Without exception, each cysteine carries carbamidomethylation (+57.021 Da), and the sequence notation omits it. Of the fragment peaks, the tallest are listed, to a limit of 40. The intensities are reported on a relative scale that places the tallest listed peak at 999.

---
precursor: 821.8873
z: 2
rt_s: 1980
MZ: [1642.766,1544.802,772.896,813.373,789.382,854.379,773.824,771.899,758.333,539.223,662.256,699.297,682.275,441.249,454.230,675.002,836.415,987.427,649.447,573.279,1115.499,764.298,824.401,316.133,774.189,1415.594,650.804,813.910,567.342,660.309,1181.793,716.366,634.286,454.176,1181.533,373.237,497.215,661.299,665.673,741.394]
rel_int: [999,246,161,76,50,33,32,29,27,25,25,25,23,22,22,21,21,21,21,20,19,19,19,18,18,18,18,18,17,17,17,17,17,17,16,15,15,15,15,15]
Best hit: KVEGNFNPFAS(ph)PQK (good)
Mods: phosphorylation on S11; Elemental formula: C71H108N19O24P; Calculated monoisotopic mass: 1641.7552 Da; Precursor error: +2.9 ppm; Cleavages seen: 4 of 13; Neutral mass: 1641.760 Da
Interpreted peaks: y4 = 539.22 | y7 = 854.38 | y9 = 1115.50 | y12 = 1415.59 | b7 = 789.38 | y4-H3PO4 = 441.25 | y12-H2O²⁺ = 699.30 | p-H3PO4²⁺ = 772.90 | p-NH3²⁺ = 813.37 | p = 1642.77

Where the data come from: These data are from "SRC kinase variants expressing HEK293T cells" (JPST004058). The sample analysed here came from Homo sapiens. The proteins were cleaved with trypsin.